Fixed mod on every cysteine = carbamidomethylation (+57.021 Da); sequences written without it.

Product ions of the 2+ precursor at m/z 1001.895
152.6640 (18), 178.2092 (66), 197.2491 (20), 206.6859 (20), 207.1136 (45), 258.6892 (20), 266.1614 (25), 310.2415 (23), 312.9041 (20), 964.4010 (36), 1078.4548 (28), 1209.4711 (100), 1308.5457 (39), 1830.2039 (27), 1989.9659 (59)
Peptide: SFGNECVMNNYNCEHK (prob. 0.90)
Chemical formula: C81H119N25O29S3 | Calculated monoisotopic mass: 2001.7768 Da | Intensity explained: 50% | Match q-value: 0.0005 | Source protein: Uncharacterized protein LOC113498246 (LOC113498246, A0A7E5W104) | Protein's organism: Trichoplusia ni | Neutral mass: 2001.775 Da
Peak identities: 1209.4711 = y9, 207.1136 = a2, 1308.5457 = y10, 964.4010 = y7, 1078.4548 = y8, 266.1614 = y2-H2O

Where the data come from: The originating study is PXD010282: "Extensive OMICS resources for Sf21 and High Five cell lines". Species listed for the study: Spodoptera frugiperda and Trichoplusia ni. Sample details: strain: High Five; material: cells; extract: tryptic peptides, high pH reversed-phase prefractionated; method: MaxQuant Andromeda peak list, HCD FTMS. Protease for the digest: trypsin. Peaks come from MaxQuant's processed lists, in which most multiply charged fragments are given as 1+.